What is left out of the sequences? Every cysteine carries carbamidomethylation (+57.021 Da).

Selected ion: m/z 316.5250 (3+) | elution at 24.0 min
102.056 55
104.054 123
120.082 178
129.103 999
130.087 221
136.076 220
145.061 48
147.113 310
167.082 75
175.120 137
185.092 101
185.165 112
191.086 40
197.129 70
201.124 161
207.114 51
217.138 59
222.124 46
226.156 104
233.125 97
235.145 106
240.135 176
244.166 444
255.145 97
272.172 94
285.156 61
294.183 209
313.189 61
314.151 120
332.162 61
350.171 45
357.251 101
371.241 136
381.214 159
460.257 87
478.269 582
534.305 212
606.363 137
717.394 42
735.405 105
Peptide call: IVEKPSFK, probability 99%
Precursor mass error: +4.6 ppm
Intensity explained: 55%
Protein: Large ribosomal subunit protein bL19 (rplS, A0AA87TG97)
Neutral mass: 946.553 Da
Residues whose order the peaks leave open: I1-V2
Ion assignments:
m/z 147.113: y1
m/z 294.183: y2
m/z 381.214: y3
m/z 478.269: y4
m/z 606.363: y5
m/z 735.405: y6
m/z 129.103: y1-H2O
m/z 130.087: y1-NH3
m/z 460.257: y4-H2O
m/z 717.394: y6-H2O
m/z 185.165: a2
m/z 313.189: internal-KPS
m/z 314.151: internal-PSF-H2O
m/z 332.162: internal-PSF
m/z 102.056: imm(E)
m/z 120.082: imm(F)

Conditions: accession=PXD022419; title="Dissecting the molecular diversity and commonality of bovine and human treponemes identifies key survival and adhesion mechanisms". Cleavage enzyme: trypsin. Measured on Q Exactive.